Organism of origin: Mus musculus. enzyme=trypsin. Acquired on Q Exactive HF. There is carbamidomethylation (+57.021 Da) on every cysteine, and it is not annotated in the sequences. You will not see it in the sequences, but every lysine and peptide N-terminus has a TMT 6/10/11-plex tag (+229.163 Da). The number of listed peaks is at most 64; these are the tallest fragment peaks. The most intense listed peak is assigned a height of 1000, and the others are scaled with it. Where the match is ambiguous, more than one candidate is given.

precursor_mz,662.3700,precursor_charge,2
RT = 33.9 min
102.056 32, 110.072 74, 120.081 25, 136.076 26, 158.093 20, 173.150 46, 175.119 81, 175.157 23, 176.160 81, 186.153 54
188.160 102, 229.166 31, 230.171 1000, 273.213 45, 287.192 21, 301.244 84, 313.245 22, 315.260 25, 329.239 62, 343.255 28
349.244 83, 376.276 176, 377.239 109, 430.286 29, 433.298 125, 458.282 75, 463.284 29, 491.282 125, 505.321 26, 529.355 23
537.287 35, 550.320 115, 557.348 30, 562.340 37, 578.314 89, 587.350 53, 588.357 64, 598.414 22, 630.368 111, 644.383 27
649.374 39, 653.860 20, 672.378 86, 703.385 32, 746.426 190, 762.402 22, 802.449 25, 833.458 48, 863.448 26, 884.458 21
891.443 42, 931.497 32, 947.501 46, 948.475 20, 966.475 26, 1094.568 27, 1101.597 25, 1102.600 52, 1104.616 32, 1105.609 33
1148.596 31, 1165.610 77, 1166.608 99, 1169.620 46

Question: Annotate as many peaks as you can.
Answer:
376.28 → y1
433.30 → y2
562.34 → y3
649.37 → y4
746.43 → y5
833.46 → y6
947.50 → y7
377.24 → b1
491.28 → b2
578.31 → b3
762.40 → b5
891.44 → b6
349.24 → a1
463.28 → a2
550.32 → a3
863.45 → a6
653.86 → precursor-NH3++
102.06 → imm. E
120.08 → imm. F
230.17 → intact tag

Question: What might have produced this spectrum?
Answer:
* FNSPSEGK - 0.99

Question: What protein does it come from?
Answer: Isoform 4 of Transforming acidic coiled-coil-containing protein 2 (Tacc2, Q9JJG0-4), residues 211 to 218 (shared; other genes: 2).

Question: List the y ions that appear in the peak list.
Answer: y1, y2, y3, y4, y5, y6 and y7.

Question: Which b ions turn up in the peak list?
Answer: b1, b2, b3, b5 and b6.